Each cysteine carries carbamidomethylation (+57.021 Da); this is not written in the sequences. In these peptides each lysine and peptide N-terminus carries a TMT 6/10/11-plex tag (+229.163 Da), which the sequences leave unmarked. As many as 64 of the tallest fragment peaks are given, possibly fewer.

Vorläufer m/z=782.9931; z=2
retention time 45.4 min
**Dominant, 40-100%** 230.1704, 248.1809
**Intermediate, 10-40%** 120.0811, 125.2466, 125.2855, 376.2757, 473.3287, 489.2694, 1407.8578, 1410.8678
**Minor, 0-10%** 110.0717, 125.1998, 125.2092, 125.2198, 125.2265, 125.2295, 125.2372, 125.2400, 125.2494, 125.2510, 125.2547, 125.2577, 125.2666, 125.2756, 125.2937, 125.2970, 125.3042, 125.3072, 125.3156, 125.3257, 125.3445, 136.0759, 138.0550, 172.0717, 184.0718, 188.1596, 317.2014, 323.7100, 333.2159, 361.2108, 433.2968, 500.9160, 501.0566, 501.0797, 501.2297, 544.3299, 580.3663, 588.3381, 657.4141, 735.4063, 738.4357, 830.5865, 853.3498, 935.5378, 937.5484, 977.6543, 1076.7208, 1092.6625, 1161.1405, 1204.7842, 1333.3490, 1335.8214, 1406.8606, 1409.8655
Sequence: MQVFKPK
Confidence: 99%
Chemical formula: C65[13C]12H128N13[15N]3O15S; From protein: glutathione transferase (gstt1b, A0A8C5F916); Position in protein: 229-235; Neutral mass: 1563.972 Da; Order taken from the database: none
Labelled peaks: imm F = 120.0811 | intact tag = 230.1704 | a1 = 333.2159 | b1 = 361.2108 | y1 = 376.2757 | y2 = 473.3287 | b2 = 489.2694 | b3 = 588.3381 | b4 = 735.4063 | y3 = 830.5865 | y4 = 977.6543 | y5 = 1076.7208 | b5 = 1092.6625 | y6 = 1204.7842

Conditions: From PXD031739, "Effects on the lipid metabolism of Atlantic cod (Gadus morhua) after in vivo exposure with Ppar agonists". The biological source of the sample is Gadus morhua. The sample: material: liver. Proteolysis was carried out with trypsin. How were the spectra acquired? On Q Exactive, using HCD.